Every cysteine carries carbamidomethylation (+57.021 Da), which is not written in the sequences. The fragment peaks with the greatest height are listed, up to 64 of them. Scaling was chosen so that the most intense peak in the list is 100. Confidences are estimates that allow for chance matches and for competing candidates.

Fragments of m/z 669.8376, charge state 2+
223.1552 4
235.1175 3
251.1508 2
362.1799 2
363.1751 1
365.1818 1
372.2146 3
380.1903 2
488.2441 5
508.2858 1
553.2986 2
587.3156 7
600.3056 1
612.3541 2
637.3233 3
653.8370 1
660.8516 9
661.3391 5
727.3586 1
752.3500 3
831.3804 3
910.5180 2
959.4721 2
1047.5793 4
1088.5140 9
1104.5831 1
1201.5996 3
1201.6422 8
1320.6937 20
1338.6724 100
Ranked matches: {"HIQ(+0.98)KEDVPSER": "almost certain, 99%"}
Chemical formula: C56H91N17O21; Explained intensity: 21%; Bond coverage: 7 of 10; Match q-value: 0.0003; Observed mass: 1337.661 Da; Stretches of unproven order: P8-R11
Ion assignments: 488.2441: y4, 587.3156: y5, 831.3804: y7, 959.4721: y8, 1088.5140: y9, 1201.5996: y10, 251.1508: b2, 380.1903: b3, 508.2858: b4, 637.3233: b5, 752.3500: b6, 362.1799: b3-H2O, 223.1552: a2

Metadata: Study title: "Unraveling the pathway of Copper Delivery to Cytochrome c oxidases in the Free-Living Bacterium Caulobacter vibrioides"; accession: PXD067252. Sample: Caulobacter vibrioides NA1000. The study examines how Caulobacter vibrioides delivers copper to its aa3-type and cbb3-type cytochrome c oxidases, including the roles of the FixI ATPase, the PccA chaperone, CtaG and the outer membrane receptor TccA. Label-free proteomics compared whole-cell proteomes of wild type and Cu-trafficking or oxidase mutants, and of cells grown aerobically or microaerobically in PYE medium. The sample: strain: NA1000; material: whole cells. Digested with trypsin. Acquired on timsTOF Pro.